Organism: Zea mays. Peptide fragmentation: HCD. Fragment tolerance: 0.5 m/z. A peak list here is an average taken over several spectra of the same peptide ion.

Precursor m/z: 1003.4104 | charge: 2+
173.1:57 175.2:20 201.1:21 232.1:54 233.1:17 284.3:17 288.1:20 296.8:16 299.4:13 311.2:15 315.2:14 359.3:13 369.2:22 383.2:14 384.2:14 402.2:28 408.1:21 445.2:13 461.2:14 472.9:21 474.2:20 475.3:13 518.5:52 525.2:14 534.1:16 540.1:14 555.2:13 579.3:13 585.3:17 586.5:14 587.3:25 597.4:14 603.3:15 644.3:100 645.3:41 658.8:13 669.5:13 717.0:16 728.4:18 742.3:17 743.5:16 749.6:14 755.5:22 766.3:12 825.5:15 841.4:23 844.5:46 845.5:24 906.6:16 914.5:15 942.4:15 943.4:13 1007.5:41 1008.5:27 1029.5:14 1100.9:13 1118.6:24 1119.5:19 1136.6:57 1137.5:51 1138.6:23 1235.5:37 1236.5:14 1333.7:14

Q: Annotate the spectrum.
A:
644.3: y7-H3PO4
1136.6: y11-H3PO4
173.1: a2
232.1: y2
518.5: y5
1137.5: y11-H3PO4 isotope
844.5: y9-H3PO4
645.3: y7-H3PO4 isotope
1007.5: y10-H3PO4
1235.5: y12-H3PO4
402.2: a4
1008.5: y10-H3PO4 isotope
587.3: y6-H3PO4
845.5: y9-H3PO4 isotope
841.4: y8
755.5: b8-NH3
201.1: b2
175.2: y1
585.3: b6-NH3
742.3: y7
942.4: y9
1236.5: y12-H3PO4 isotope
315.2: b3
1333.7: y12
461.2: y4

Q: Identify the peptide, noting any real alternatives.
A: SLNDGDAVEYTVGS[Phospho]GNDGR - 99%

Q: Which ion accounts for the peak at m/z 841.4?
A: Assignment for m/z 841.4: y8, i.e. the last 8 residues (VGSGNDGR), charge 1+.

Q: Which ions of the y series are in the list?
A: y1, y2, y4, y5, y7, y8, y9 and y12.

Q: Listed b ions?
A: b2 and b3.